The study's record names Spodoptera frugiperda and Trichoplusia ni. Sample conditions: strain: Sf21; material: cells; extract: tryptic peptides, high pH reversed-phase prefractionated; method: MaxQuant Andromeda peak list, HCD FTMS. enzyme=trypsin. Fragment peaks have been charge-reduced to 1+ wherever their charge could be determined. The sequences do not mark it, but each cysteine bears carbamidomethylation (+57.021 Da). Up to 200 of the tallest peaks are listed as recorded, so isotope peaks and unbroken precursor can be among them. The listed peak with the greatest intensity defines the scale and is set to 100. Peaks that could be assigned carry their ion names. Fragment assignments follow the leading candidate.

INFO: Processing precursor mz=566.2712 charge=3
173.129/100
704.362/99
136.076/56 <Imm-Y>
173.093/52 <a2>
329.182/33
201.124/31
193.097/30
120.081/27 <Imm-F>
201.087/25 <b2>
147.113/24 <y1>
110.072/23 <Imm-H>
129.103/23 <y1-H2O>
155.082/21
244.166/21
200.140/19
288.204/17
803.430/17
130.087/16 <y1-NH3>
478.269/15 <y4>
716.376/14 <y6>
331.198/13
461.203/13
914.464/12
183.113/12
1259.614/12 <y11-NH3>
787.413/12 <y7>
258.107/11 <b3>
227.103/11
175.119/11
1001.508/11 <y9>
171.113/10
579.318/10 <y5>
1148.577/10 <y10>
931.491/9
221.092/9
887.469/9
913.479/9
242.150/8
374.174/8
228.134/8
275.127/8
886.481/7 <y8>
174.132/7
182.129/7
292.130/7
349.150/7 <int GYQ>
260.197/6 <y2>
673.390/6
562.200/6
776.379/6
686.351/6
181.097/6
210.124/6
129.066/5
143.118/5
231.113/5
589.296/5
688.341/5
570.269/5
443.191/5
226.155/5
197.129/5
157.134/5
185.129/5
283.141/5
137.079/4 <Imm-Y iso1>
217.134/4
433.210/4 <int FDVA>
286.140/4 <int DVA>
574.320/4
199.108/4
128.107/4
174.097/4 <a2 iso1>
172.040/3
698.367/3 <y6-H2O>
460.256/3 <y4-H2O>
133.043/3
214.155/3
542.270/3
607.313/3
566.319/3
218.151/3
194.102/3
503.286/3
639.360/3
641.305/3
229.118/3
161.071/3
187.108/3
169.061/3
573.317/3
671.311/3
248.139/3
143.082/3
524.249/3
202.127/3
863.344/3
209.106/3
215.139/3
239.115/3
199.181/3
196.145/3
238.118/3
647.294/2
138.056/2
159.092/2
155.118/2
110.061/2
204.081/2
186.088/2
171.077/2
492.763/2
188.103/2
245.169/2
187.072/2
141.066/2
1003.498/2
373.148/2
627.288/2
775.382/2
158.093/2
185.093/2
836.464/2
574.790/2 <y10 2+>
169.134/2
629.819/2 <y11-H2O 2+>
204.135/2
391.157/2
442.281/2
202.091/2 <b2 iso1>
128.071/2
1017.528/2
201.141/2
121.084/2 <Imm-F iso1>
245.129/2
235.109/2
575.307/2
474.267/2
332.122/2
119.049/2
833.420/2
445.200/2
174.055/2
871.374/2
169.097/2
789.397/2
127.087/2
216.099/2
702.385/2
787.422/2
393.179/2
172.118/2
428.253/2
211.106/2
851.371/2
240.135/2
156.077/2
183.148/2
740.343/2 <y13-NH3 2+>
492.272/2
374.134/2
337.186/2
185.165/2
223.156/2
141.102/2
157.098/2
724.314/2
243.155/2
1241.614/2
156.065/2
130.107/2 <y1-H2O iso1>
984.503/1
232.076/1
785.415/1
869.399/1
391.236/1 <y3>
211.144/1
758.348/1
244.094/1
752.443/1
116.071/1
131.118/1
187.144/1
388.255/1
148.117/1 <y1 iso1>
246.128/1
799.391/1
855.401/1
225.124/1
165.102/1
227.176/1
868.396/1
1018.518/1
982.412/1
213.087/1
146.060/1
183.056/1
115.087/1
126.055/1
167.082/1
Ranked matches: {"AEGYQFDVAHTSMLK": "99%"}
Chemical formula: C75H113N19O24S
Theoretical neutral mass: 1695.7927 Da
Precursor mass error: -0.5 ppm
Bond coverage: 12 of 14
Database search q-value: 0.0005